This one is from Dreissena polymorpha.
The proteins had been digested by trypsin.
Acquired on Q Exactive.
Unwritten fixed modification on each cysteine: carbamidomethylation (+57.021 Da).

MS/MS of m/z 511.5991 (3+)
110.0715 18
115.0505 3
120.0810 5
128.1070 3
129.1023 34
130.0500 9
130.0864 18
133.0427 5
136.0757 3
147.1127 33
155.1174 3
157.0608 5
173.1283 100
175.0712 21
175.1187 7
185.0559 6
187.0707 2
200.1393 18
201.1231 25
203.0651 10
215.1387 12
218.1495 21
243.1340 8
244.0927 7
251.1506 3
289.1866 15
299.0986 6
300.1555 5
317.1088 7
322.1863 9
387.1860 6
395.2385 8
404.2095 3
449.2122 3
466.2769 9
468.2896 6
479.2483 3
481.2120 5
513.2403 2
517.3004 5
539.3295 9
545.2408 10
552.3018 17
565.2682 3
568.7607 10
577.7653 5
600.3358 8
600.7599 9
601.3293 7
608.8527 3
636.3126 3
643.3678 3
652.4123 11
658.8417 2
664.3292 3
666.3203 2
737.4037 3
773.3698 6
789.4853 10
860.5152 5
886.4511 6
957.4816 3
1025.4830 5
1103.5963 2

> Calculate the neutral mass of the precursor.
1531.775 Da, found by subtracting 1.00728 from the m/z and multiplying the difference by 3.

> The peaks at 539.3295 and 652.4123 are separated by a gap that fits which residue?
Observed difference: 113.0828. Matching residue: leucine or isoleucine (L/I). Residue mass: 113.0841.

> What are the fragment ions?
110.0715	immonium H
129.1023	y1-H2O+
130.0864	y1-NH3+
147.1127	y1+
175.0712	a2+
185.0559	b2-H2O+
187.0707	internal-DA
200.1393	y2-H2O+
201.1231	y2-NH3+
203.0651	b2+
218.1495	y2+
244.0927	internal-GDA
251.1506	internal-HL
299.0986	b3-H2O+
317.1088	b3+
322.1863	internal-AHL
395.2385	y7++
466.2769	y9++
468.2896	y4+
539.3295	y5+
552.3018	y11++
600.3358	y12-NH3++
652.4123	y6+
860.5152	y8+
1103.5963	y11+

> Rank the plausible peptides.
DSNIGDAAHLAHLAK
How sure: very strong

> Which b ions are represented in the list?
b2 and b3.

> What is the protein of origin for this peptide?
Uncharacterized protein (DPMN_177718, A0A9D4EDT3), residues 595 to 609.

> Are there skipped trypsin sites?
There are none.

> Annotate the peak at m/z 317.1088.
The signal at m/z 317.1088 is annotated b3+: the first 3 residues (DSN), charge 1+.